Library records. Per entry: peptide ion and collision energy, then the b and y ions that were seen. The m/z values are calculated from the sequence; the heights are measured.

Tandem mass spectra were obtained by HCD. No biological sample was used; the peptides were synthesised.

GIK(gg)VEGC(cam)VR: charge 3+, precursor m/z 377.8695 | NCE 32
(171.113; 120) b2; (175.119; 290) y1; (207.129; 30) b3(2+); (217.613; 20) y3(2+);
(246.123; 10) y4(2+); (274.187; 200) y2; (321.184; 20) b5(2+); (413.251; 270) b3;
(434.218; 130) y3; (481.248; 20) y7(2+); (491.239; 1000) y4; (512.319; 30) b4;
(620.282; 950) y5; (719.350; 310) y6

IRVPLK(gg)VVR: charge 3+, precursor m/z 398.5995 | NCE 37
(175.119; 570) y1; (185.134; 20) b3(2+); (233.660; 20) b4(2+); (270.192; 460) b2;
(274.187; 470) y2; (369.261; 930) b3; (373.256; 1000) y3; (411.271; 10) b6(2+);
(413.269; 10) y6(2+); (466.314; 50) b4; (579.398; 270) b5; (615.394; 280) y4;
(728.478; 70) y5; (821.536; 10) b6; (825.531; 20) y6

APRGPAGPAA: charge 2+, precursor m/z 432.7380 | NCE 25
(161.092; 20) y2; (169.097; 70) b2; (258.145; 250) y3; (304.169; 70) b7(2+);
(315.166; 130) y4; (325.198; 20) b3; (352.696; 1000) b8(2+); (382.220; 20) b4;
(388.214; 730) b9(2+); (397.219; 100) y9(2+); (479.272; 40) b5; (540.278; 20) y7;
(550.310; 260) b6; (607.331; 940) b7; (696.379; 30) y8; (704.384; 50) b8;
(775.421; 80) b9; (793.432; 30) y9

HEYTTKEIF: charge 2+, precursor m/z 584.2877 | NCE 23
(166.086; 70) y1; (267.109; 230) b2; (279.170; 100) y2; (408.213; 20) y3;
(430.172; 30) b3; (445.206; 190) b7(2+); (501.748; 1000) b8(2+); (531.220; 20) b4;
(536.308; 20) y4; (632.267; 50) b5; (637.356; 20) y5; (738.403; 40) y6;
(760.362; 70) b6; (889.405; 100) b7; (901.467; 230) y7; (1030.509; 100) y8